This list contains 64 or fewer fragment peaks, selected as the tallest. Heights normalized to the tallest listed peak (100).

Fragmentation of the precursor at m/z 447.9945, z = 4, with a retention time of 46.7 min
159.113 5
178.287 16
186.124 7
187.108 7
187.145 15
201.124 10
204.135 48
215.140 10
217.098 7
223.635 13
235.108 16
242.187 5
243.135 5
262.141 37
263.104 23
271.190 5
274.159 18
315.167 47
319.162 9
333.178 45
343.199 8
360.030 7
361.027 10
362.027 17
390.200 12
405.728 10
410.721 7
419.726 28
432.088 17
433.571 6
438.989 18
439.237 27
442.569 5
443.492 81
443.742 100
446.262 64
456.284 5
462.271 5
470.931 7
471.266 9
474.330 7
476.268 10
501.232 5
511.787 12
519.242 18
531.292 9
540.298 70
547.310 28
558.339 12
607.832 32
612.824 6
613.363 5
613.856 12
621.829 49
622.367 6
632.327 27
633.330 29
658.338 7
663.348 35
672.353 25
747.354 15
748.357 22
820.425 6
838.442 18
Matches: {"KVDIGTSHIAGYTLEGK": 0.99}
Modified residues: none
Chemical formula: C79H129N21O26
Mass error: +4.0 ppm
Backbone bonds with an ion: 10 of 16
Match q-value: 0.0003
Protein match: Erythronate-4-phosphate dehydrogenase (pdxB, P05459)
Location: 247-263
Protein's organism: Escherichia coli
Observed mass: 1787.949 Da
Residues the ladder does not order: K1-D3, G5-H8, G16-K17
Ion assignments: 204.135 -> y2; 333.178 -> y3; 446.262 -> y4; 223.635 -> y4++; 547.310 -> y5; 274.159 -> y5++; 343.199 -> b3; 456.284 -> b4; 838.442 -> b8; 419.726 -> b8++; 476.268 -> b9++; 511.787 -> b10++; 540.298 -> b11++; 621.829 -> b12++; 672.353 -> b13++; 186.124 -> y2-H2O; 187.108 -> y2-NH3; 315.167 -> y3-H2O; 658.338 -> y13-H2O++; 410.721 -> b8-H2O++; 531.292 -> b11-H2O++; 612.824 -> b12-H2O++; 663.348 -> b13-H2O++; 443.492 -> p-H2O++++; 443.742 -> p-NH3++++; 187.145 -> TL-CO internal; 215.140 -> TL internal; 243.135 -> LE internal

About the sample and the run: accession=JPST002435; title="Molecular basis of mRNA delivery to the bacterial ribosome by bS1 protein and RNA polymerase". Sampled organism(s): Escherichia coli. Digestion was done with trypsin. Tandem mass spectra were obtained on Orbitrap Fusion Lumos by means of HCD fragmentation.